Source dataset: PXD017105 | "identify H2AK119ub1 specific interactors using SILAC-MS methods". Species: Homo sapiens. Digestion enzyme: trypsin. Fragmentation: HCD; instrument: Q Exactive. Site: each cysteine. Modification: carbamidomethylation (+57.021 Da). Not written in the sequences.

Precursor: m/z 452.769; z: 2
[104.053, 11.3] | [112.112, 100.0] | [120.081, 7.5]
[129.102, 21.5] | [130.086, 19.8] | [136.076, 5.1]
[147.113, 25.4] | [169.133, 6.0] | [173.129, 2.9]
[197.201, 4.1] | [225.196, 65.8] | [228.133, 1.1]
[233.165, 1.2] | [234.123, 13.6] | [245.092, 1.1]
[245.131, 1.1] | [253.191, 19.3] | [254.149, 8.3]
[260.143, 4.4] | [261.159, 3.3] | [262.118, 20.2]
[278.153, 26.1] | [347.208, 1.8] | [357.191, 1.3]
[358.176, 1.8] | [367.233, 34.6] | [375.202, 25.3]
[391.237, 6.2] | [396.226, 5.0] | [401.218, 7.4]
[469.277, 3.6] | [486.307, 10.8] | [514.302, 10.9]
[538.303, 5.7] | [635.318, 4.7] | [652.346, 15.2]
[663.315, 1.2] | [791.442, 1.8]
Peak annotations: -
Rank 1: none found
Observed mass: 903.523 Da